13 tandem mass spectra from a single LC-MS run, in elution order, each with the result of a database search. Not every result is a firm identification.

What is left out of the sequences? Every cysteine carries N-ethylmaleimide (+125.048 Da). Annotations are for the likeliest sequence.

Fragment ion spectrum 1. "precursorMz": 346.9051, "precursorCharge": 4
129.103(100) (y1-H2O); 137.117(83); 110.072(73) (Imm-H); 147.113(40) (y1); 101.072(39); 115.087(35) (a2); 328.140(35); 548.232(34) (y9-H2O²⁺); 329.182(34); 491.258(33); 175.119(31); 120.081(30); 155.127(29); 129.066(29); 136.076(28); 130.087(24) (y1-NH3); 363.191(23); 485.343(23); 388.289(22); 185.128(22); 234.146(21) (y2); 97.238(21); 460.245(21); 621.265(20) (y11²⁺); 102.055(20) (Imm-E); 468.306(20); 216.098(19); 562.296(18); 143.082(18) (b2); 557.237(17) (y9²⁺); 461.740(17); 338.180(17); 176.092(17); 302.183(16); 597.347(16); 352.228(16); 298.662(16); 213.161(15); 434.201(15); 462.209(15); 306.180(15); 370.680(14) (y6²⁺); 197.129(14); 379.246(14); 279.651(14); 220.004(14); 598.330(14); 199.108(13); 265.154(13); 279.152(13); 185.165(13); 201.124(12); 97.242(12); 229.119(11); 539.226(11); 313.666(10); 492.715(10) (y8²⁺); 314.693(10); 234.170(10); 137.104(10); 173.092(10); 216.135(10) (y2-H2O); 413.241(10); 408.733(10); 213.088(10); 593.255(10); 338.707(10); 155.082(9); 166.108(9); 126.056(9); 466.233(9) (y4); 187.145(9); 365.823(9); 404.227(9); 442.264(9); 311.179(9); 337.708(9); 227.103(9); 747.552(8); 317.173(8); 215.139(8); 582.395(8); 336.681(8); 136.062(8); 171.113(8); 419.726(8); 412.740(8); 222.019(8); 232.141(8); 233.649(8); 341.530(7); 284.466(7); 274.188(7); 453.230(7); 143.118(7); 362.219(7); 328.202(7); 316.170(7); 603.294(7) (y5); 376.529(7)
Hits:
1. AAGAEDEHHTMSK isolated at M+1 (high)

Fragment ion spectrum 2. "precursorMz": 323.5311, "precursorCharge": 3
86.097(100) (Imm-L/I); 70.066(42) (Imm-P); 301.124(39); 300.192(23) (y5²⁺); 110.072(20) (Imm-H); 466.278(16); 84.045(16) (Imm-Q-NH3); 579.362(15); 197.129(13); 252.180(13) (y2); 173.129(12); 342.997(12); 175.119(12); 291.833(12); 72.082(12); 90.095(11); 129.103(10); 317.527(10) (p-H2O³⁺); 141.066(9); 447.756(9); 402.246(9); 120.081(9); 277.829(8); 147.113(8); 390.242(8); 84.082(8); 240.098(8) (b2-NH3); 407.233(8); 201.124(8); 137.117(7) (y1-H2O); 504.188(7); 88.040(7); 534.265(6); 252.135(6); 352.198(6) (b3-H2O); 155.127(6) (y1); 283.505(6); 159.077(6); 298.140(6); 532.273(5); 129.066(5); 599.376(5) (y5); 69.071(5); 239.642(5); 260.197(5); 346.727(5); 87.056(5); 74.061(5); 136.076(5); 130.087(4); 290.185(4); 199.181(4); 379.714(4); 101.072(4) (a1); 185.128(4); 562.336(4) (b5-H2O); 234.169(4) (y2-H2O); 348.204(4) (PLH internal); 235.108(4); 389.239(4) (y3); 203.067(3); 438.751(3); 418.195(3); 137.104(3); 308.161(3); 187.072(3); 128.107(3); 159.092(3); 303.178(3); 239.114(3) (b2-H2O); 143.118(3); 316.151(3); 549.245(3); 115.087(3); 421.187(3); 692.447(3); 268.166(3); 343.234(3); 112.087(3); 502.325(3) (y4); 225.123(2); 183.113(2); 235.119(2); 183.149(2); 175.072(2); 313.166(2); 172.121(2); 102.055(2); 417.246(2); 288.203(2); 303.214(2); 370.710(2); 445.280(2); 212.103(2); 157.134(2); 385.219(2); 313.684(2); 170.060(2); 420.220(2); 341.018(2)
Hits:
1. QQLPLHPK(+8) (medium)

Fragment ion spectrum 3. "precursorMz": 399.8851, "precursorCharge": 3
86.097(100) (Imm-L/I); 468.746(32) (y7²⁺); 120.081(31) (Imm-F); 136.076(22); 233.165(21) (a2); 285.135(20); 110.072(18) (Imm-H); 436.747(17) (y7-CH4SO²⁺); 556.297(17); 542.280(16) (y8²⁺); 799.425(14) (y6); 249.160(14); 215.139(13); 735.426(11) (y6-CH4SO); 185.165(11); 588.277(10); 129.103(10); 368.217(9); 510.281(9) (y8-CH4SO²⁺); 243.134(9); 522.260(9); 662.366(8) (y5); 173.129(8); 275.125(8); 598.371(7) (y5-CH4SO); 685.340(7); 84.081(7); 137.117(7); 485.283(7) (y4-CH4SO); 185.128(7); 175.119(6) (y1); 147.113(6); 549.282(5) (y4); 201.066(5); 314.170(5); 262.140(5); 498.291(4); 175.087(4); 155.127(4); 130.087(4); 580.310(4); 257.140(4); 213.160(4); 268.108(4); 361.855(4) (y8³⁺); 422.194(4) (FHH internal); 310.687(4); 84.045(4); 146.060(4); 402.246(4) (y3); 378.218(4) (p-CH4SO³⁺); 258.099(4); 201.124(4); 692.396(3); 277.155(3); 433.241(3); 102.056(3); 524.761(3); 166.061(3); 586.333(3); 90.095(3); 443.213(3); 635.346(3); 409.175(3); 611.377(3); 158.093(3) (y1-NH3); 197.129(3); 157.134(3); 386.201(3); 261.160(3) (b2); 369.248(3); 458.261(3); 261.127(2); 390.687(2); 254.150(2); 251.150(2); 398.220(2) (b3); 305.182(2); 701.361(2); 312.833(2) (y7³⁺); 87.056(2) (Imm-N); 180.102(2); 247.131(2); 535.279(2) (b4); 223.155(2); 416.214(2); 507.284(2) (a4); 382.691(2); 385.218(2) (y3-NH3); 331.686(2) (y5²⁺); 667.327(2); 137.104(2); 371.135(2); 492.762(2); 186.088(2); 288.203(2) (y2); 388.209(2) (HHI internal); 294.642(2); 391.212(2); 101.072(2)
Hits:
1. LFHHIM(ox)NIR isolated at M+1 (high)

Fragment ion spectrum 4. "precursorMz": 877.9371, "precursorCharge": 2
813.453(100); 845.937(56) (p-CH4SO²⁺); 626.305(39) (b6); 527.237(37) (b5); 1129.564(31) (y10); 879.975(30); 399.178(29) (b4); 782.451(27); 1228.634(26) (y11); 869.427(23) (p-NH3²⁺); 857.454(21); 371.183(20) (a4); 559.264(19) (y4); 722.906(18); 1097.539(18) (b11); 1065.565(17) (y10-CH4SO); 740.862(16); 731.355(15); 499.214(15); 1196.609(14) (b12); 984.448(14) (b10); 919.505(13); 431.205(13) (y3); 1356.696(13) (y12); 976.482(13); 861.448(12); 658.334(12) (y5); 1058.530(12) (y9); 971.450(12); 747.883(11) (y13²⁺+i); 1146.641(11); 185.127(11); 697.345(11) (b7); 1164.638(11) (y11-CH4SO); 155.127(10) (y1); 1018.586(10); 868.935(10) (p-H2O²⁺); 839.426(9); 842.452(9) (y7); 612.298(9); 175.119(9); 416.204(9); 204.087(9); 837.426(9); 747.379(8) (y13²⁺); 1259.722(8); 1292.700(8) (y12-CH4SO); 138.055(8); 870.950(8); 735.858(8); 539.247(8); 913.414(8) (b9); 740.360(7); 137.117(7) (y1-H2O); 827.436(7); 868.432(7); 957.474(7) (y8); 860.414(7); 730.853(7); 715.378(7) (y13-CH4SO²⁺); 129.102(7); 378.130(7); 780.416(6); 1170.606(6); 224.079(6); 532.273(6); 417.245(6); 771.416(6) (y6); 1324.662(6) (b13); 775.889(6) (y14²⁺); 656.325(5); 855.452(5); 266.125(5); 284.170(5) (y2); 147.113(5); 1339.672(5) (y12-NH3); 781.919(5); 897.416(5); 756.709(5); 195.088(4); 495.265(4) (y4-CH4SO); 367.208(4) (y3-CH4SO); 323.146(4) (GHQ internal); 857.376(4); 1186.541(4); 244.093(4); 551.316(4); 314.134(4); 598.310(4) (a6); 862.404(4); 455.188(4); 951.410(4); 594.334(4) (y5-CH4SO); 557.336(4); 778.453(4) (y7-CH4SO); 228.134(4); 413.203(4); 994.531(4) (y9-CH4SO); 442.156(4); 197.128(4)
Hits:
1. GFGHQVATDALVQM(ox)EK(+8) (high)

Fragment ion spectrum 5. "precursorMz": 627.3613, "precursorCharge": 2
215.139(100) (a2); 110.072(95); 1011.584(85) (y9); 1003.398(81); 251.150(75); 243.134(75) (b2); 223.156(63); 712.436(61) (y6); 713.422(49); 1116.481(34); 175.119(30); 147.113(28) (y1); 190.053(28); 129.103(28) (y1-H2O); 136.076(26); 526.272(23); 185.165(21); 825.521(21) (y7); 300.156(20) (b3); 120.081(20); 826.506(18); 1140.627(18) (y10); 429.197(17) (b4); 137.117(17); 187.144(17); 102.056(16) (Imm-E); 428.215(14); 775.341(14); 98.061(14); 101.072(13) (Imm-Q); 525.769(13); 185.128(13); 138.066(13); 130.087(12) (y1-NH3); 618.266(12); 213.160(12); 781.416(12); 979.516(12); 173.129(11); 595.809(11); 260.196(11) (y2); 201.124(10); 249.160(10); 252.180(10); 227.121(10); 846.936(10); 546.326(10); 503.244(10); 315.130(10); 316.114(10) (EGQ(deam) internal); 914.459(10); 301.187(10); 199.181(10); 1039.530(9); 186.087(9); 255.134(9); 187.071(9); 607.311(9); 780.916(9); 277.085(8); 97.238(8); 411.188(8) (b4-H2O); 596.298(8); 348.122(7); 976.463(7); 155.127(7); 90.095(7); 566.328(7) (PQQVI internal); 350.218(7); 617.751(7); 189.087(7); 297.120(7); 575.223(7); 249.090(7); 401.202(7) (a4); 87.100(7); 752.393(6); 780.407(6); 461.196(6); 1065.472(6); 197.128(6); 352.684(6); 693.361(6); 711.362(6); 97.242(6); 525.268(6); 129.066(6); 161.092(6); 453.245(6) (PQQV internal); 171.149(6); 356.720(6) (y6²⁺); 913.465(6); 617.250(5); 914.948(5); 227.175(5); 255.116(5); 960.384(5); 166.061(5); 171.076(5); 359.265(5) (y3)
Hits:
1. IEGQ(deam)LPQQVIK (medium)
2. IEGQLPQ(deam)QVIK (very low)
3. IEGQLPQQ(deam)VIK (very low)
The site of the modification is ambiguous.

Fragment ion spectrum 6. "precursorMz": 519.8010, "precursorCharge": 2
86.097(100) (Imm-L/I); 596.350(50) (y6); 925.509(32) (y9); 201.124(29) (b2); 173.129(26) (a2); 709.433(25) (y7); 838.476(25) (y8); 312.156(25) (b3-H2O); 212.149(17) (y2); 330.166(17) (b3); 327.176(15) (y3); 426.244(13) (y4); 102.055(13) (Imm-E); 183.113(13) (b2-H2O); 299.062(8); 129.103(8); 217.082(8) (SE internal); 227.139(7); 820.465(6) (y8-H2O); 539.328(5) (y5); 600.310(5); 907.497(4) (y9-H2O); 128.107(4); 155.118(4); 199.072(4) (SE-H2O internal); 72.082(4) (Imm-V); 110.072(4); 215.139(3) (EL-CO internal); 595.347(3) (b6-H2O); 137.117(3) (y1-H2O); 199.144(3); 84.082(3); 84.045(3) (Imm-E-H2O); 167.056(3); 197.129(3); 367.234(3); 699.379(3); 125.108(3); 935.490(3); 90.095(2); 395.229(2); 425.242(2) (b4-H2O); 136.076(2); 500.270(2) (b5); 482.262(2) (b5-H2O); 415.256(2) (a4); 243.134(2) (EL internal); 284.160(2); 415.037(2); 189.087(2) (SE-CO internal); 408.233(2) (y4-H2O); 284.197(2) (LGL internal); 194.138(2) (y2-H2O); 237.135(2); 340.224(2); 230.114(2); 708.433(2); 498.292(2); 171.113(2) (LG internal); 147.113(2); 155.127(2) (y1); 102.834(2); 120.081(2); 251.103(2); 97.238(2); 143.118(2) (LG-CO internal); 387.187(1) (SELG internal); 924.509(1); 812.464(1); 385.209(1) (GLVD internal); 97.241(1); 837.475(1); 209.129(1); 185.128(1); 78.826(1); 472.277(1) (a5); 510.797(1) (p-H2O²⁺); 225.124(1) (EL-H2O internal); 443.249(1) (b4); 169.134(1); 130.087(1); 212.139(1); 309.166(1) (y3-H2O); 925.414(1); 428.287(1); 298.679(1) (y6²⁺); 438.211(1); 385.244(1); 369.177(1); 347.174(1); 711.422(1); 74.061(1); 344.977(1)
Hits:
1. LSELGLVDGK(+8) (high)

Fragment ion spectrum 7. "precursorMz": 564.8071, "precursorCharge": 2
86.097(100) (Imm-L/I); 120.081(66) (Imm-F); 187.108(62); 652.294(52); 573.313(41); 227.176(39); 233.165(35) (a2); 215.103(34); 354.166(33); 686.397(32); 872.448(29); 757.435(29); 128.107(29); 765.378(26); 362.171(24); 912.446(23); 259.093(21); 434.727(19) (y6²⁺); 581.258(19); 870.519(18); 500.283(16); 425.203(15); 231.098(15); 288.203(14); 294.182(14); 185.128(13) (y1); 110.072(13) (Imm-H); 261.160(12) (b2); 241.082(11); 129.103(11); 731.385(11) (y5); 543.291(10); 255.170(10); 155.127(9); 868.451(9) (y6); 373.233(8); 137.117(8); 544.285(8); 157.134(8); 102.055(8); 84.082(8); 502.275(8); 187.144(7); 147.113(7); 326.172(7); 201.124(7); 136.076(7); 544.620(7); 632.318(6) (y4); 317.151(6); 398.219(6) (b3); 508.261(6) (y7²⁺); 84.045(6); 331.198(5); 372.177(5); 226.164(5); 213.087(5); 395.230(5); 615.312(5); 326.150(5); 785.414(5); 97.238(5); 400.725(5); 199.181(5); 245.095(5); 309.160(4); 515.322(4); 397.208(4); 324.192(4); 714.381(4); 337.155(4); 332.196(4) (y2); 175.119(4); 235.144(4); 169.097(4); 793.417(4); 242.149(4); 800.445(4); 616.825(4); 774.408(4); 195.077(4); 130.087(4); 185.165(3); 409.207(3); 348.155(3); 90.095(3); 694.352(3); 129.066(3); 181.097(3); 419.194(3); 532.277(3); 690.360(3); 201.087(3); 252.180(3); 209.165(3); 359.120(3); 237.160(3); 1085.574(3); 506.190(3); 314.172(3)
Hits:
1. IFHVNWFR(+10) (low)

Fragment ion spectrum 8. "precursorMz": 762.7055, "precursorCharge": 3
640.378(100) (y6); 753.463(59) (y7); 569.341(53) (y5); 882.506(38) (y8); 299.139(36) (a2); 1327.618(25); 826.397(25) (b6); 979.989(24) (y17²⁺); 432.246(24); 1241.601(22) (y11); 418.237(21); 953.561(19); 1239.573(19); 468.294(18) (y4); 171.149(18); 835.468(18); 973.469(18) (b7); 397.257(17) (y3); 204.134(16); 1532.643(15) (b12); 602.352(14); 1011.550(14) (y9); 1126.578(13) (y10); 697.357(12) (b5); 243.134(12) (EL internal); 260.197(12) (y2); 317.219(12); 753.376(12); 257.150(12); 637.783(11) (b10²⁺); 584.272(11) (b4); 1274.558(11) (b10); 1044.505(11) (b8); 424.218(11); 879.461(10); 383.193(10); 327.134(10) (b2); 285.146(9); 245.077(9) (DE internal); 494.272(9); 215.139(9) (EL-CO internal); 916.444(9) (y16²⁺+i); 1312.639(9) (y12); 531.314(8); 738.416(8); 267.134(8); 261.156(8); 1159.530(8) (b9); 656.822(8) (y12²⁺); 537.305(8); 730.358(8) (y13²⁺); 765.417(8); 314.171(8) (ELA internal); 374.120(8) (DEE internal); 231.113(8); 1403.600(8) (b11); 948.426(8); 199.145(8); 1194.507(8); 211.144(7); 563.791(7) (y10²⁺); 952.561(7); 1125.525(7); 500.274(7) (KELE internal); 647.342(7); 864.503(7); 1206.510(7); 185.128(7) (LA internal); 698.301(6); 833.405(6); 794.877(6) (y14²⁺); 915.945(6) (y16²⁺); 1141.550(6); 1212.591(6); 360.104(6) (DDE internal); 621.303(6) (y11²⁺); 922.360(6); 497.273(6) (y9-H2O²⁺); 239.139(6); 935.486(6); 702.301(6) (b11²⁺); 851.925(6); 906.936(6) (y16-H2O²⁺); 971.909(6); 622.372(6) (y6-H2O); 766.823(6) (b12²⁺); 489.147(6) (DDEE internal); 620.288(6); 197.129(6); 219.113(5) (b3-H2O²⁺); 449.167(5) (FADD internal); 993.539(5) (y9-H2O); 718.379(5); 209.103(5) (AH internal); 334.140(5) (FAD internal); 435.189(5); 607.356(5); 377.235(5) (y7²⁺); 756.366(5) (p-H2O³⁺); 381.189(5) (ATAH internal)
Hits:
1. YYKELEFADDEELATAHLK isolated at M+1 (high)

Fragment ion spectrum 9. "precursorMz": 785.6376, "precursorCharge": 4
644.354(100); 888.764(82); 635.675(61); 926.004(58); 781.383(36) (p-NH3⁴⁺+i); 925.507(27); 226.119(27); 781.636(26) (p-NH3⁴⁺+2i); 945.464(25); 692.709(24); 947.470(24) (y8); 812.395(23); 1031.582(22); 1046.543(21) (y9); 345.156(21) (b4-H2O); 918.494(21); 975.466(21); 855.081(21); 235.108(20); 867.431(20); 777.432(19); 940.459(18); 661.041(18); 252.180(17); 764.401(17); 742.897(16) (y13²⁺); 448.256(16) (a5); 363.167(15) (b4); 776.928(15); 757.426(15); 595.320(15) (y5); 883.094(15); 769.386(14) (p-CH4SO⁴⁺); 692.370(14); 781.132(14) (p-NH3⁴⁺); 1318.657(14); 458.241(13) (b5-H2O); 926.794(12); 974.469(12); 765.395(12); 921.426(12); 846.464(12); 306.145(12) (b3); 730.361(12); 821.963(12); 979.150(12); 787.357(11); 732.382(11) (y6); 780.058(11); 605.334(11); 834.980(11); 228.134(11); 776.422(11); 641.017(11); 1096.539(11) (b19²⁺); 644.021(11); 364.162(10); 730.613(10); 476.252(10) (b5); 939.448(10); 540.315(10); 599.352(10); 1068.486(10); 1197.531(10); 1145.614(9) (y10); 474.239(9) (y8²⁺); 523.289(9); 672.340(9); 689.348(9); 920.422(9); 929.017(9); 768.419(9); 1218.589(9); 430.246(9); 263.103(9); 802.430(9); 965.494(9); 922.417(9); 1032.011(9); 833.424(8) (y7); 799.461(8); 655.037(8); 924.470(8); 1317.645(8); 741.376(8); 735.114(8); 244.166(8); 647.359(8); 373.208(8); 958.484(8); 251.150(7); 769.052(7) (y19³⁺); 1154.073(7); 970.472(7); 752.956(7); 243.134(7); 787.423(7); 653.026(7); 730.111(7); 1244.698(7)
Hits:
1. GFTGITQEYERPQM(ox)PELVVNTHGYTVR isolated at M+1 (low)
2. GFTGITQ(deam)EYERPQM(ox)PELVVNTHGYTVR (very low)
3. GFTGITQEYERPQ(deam)M(ox)PELVVNTHGYTVR (very low)

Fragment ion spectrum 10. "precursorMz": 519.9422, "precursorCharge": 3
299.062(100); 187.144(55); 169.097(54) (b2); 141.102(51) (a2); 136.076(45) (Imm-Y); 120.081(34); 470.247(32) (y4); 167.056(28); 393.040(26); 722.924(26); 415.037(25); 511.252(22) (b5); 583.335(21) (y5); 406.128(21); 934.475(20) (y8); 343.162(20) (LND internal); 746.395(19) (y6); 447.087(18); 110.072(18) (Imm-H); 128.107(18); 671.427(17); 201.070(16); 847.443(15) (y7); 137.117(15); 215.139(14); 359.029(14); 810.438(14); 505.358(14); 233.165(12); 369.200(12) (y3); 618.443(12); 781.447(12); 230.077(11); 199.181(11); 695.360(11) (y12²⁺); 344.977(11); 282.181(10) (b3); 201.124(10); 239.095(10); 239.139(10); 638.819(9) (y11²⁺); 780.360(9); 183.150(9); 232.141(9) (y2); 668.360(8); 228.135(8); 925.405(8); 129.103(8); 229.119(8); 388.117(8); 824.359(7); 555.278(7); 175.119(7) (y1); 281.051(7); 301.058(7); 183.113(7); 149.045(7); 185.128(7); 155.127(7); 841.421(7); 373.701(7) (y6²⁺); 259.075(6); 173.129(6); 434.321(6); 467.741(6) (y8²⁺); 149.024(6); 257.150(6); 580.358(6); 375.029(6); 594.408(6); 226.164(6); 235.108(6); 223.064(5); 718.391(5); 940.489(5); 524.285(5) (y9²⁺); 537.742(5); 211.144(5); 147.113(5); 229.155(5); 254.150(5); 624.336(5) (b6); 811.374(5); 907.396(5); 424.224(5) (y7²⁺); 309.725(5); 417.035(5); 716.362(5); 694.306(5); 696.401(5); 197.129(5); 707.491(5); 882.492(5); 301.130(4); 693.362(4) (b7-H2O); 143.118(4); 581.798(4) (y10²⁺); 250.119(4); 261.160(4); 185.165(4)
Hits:
1. (+26)-AALNDLSTYITHGR (fairly high)

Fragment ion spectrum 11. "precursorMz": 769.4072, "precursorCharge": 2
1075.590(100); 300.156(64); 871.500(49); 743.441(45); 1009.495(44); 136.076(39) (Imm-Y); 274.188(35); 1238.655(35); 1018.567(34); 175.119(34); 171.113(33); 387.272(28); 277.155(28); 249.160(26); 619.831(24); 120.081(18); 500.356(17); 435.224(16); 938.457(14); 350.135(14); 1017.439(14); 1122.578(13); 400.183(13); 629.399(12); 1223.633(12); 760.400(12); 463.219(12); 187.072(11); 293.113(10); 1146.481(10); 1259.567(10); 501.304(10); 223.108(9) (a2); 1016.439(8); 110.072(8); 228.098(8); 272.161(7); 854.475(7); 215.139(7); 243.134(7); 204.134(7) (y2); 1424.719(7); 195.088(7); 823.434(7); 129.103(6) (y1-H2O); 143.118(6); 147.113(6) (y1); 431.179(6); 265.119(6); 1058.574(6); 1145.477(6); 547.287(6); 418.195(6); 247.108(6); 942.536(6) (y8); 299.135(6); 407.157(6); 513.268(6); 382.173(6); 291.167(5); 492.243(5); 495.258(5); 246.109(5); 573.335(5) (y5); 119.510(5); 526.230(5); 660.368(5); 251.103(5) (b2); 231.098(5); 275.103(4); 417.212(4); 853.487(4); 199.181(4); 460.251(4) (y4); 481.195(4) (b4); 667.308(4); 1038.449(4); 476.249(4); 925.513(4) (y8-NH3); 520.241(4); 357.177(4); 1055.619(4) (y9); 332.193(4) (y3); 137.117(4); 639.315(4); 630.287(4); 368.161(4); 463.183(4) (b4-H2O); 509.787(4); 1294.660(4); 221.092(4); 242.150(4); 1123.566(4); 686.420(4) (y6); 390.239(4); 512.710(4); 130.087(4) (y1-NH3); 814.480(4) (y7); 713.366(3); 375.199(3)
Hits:
1. SYTEIQQLLQQGK isolated at M+2 (fairly high)

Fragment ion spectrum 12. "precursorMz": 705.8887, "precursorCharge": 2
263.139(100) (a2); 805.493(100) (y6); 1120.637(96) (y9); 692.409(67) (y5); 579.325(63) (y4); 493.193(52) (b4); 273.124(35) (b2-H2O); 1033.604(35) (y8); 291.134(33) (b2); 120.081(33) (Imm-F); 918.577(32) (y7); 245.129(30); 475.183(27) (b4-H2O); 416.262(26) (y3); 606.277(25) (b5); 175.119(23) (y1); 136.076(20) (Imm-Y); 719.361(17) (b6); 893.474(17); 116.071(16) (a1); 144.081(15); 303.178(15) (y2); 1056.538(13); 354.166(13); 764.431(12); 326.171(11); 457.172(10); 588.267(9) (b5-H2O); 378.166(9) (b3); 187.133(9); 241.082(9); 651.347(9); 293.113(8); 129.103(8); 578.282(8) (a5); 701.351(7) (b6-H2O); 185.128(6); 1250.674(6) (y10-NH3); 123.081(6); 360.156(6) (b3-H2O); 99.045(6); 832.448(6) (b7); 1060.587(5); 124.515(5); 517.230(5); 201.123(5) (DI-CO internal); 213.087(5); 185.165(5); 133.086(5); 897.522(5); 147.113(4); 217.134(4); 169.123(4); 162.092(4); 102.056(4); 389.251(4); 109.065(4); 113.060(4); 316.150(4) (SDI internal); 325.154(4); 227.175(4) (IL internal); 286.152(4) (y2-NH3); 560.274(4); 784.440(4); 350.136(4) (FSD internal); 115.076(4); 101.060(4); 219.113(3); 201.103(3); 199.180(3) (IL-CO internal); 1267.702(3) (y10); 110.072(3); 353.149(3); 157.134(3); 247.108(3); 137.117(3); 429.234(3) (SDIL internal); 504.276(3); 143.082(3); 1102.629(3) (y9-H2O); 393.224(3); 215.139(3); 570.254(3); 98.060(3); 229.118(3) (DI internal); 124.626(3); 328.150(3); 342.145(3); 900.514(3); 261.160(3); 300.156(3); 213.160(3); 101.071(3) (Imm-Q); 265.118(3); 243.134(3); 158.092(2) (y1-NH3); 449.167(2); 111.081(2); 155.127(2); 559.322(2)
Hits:
1. (ac)-TFSDILLYIQR (fairly high)

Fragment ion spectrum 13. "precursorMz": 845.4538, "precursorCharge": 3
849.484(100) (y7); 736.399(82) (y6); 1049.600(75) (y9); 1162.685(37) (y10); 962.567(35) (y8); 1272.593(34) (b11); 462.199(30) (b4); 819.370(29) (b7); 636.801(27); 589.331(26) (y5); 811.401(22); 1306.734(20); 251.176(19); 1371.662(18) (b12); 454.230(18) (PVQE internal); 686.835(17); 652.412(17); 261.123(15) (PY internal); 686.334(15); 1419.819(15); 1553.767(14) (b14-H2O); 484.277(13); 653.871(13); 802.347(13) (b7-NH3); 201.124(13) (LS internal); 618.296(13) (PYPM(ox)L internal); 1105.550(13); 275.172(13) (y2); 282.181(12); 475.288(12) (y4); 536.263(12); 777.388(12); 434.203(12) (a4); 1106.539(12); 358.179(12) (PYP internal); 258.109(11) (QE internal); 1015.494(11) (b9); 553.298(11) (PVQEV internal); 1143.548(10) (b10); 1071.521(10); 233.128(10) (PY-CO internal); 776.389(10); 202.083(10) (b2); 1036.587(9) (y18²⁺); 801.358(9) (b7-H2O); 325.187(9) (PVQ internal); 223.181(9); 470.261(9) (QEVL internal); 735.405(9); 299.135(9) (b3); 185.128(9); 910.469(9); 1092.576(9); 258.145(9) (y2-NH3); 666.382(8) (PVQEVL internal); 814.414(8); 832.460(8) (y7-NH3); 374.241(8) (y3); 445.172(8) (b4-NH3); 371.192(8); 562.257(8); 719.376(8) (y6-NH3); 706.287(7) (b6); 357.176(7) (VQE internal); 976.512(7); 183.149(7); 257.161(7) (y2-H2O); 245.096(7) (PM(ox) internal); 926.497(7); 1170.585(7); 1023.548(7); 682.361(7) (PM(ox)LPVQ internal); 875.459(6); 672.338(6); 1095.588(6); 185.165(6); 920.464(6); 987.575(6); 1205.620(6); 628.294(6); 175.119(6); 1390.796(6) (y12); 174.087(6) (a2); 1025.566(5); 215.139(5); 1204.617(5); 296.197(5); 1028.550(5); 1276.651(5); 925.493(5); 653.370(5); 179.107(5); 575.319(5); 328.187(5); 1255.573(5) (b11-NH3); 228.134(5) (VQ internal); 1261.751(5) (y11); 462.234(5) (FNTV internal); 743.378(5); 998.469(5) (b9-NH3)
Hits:
1. NSPYPM(ox)LPVQEVLSIIFNTVQK isolated at M+1 (high)

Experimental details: Derived from Drosophila melanogaster. Experimental condition: strain: S2R+; material: cells; silac mix: Hakai knockdown (heavy) vs lacZ control knockdown (light), forward. Digestion protease: trypsin. Recorded with HCD fragmentation (instrument: Q Exactive Plus).